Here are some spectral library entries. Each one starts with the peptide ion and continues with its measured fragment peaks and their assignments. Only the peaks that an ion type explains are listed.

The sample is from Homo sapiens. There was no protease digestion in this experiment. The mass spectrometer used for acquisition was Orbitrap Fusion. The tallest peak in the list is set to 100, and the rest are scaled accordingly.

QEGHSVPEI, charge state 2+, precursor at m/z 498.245
101.0703,5 (a1)
102.0551,6 (imm(E))
110.0715,17 (imm(H))
132.1022,40 (y1)
167.0926,3 (internal GH-CO)
195.0875,4 (internal GH)
197.1288,9 (internal VP)
199.1082,56 (internal PE-CO)
227.1031,100 (internal PE)
241.0822,3 (b2-NH3)
243.1344,37 (y2-H2O)
261.1450,6 (y2)
310.6441,4 (b6-H2O(2+))
340.1874,25 (y3-H2O)
358.1975,62 (y3)
434.1790,22 (b4-H2O)
435.1626,45 (b4-NH3)
452.1902,5 (b4)
521.2117,46 (b5-H2O)
522.1949,59 (b5-NH3)
539.2217,22 (b5)
610.2946,15 (a6)
620.2799,53 (b6-H2O)
621.2634,36 (b6-NH3)
638.2914,43 (b6)
846.3711,11 (b8-H2O)
Conf.: 99%

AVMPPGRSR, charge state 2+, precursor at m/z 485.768
104.0531,15 (imm(M))
112.0872,1 (imm(R-NH3))
143.1182,20 (a2)
171.1132,19 (b2)
175.1193,2 (y1)
201.1064,2 (internal MP-CO)
229.1010,1 (internal MP)
262.1513,2 (y2)
284.1437,1 (b3-H2O)
302.1548,1 (b3)
326.1885,3 (y6-H2O(2+))
391.7101,1 (y7-H2O(2+))
392.2014,1 (y7-NH3(2+))
400.7143,17 (y7(2+))
408.2365,3 (internal PPGR)
458.2478,2 (y4-NH3)
475.2747,2 (y4)
495.2687,4 (internal PPGRS)
554.3170,2 (y5-H2O)
555.3018,23 (y5-NH3)
572.3280,34 (y5)
651.3706,5 (y6-H2O)
652.3547,45 (y6-NH3)
669.3815,100 (y6)
782.4109,1 (y7-H2O)
783.3950,8 (y7-NH3)
800.4221,11 (y7)
899.4938,4 (y8)
970.5267,55 (prec)
Conf.: 99%

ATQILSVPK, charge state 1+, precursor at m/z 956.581
244.1660,67 (y2)
301.1514,99 (b3)
343.1979,17 (internal TQI)
343.2342,11 (y3)
355.2339,14 (internal QIL)
386.2402,25 (a4)
414.2356,100 (b4)
430.2691,21 (y4)
509.3090,8 (b5-H2O)
527.3191,27 (b5)
543.3508,13 (y5)
596.3414,54 (b6-H2O)
614.3522,17 (b6)
695.4106,16 (b7-H2O)
Conf.: 99%